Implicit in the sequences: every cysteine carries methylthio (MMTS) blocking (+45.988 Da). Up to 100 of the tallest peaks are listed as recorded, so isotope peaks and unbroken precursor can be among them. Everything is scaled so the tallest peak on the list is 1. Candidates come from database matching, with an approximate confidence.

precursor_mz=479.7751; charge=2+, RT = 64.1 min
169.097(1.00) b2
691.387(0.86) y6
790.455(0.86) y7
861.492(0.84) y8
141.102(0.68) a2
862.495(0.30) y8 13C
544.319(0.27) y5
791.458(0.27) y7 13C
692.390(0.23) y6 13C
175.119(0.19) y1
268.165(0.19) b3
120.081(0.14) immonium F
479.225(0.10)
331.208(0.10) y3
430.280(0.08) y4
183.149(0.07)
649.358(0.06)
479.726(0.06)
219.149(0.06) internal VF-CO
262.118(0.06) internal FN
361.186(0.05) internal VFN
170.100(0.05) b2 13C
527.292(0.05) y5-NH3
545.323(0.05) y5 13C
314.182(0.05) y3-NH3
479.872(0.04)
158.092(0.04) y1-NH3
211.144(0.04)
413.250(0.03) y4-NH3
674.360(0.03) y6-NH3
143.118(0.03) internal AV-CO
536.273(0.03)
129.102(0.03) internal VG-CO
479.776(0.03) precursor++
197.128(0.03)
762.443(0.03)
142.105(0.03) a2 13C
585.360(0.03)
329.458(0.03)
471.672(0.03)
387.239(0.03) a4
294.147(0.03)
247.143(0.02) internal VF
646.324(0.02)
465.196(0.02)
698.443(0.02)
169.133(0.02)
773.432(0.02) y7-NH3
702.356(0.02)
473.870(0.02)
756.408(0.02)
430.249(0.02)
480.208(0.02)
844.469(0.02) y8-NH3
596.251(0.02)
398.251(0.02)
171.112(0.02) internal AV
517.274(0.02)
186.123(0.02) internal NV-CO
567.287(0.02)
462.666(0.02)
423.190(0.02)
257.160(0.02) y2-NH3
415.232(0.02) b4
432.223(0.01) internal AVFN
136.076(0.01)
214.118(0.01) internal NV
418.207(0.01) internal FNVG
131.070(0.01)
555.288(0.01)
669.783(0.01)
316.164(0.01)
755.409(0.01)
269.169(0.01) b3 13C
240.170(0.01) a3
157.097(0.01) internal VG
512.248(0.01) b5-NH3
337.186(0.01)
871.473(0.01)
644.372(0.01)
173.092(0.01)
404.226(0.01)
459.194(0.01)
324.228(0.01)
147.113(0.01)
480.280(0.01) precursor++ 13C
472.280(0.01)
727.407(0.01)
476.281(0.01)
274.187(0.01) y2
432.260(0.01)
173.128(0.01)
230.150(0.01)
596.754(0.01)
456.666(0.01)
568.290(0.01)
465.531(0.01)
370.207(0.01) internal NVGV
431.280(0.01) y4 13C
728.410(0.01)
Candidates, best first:
1) PAVFNVGVR (very high)
Monoisotopic mass: 957.5396 Da
Mass error: -4.1 ppm
Bonds covered: 8 of 8
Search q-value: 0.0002
Organism: Marchantia polymorpha
Observed mass: 957.536 Da

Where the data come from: The sample is from Marchantia polymorpha. Digestion protease: trypsin. Instrument: Orbitrap Exploris 480, HCD.